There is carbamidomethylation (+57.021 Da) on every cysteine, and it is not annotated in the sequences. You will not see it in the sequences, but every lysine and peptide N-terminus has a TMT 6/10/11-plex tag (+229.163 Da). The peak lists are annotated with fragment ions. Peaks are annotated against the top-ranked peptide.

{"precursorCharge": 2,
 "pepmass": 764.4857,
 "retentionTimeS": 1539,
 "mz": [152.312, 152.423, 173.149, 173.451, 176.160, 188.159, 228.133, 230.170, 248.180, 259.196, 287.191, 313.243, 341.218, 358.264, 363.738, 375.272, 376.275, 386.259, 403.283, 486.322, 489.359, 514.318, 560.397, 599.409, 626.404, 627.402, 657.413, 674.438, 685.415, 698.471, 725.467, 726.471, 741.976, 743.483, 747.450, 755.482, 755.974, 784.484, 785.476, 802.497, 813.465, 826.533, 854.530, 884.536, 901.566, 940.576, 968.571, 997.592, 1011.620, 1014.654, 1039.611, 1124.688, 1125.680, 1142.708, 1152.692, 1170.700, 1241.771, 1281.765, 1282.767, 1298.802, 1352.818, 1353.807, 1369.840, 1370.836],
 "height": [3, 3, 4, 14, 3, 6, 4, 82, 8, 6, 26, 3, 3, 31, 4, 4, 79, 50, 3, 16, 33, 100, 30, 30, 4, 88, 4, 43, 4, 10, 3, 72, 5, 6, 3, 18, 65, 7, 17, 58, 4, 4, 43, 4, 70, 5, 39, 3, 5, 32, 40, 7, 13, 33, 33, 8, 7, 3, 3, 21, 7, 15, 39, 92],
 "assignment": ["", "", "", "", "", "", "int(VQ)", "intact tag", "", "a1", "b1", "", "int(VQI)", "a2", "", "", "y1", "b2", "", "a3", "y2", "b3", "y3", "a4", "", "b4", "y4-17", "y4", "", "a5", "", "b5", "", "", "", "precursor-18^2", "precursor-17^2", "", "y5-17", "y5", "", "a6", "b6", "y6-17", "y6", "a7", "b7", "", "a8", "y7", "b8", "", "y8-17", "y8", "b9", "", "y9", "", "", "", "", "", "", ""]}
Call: GVQIVQNALK
Conf.: near certain, 99%
Next best: none
PTMs: only the fixed ones | Chemical formula: C63[13C]8H124N16[15N]2O18 | Calculated monoisotopic mass: 1526.9550 Da | Cleavages seen: 9 of 9 | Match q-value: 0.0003 | Observed mass: 1526.957 Da | Residues whose order the peaks leave open: none

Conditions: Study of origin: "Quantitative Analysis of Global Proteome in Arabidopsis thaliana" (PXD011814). The biological material was derived from Arabidopsis thaliana. Conditions of this sample: material: seedling. Protease: trypsin. Data were collected with HCD fragmentation on Q Exactive.